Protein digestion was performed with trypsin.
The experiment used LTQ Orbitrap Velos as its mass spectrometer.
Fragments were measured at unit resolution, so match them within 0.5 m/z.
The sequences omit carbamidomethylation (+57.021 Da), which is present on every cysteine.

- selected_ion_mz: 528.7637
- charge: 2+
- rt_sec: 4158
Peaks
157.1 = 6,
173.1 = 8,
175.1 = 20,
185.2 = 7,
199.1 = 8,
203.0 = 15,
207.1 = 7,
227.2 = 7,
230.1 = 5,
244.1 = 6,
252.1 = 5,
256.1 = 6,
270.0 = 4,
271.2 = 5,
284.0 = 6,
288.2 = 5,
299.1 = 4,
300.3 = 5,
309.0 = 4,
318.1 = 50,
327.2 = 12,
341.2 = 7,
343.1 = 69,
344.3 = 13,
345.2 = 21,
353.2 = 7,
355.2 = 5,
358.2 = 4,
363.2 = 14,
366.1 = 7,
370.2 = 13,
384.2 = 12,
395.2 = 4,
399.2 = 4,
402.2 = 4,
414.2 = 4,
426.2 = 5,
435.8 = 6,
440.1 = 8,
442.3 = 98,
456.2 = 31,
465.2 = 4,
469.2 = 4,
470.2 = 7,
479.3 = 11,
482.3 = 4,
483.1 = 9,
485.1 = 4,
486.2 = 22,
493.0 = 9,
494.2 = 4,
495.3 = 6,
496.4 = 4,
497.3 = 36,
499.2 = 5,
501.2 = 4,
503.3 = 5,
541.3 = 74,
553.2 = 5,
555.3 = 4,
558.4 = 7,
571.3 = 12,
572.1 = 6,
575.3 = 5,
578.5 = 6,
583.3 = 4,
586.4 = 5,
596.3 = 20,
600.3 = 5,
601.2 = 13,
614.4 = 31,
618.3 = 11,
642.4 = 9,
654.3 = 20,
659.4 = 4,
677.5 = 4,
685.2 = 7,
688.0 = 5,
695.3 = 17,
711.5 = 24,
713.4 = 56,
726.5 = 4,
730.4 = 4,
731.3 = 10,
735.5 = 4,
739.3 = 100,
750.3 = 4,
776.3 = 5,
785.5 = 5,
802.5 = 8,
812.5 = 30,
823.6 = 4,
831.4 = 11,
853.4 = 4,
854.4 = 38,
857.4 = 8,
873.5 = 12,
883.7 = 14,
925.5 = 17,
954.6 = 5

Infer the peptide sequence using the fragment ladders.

The precursor ion (m/z 528.7637, charge 2+) has a neutral mass of 1055.513 Da.

y ladder as read from the C-terminus, with water plus a proton (19.018) as the base:
y(n) 343.1: +324.1 = an unread stretch
y(n) 456.2: +113.1 = L/I
y(n) 571.3: +115.1 = D
y(n) 642.4: +71.1 = A
y(n) 739.3: +96.9 = P
y(n) 854.4: +115.1 = D
y(n) 925.5: +71.1 = A
End of the y ladder to MH+: 131.0 = M

With a proton (1.007) as the starting point, the b ladder from the N-terminus reads:
b2 203.0: +202.0 = maybe A + M, or D + S, or T + T; order not shown
b3 318.1: +115.1 = D
b5 486.2: +168.1 = maybe A + P; order not shown
b6 601.2: +115.0 = D

These singly charged ions give only part of the sequence: MADPADL[324.1 Da]. I and L are not distinguished.

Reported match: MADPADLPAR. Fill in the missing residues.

The gap of 324.1 is PAR, calculated 324.191.
Whole peptide: calculated 1055.507 Da, measured 1055.513.

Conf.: 99%
Fragment ions:
  343.1 y3
  456.2 y4
  571.3 y5
  642.4 y6
  739.3 y7
  370.2 y7++
  854.4 y8
  925.5 y9
  203.0 b2
  318.1 b3
  486.2 b5
  601.2 b6
  157.1 y1-H2O
  185.2 b2-H2O
  175.1 y1 or a2
  572.1 y5 13C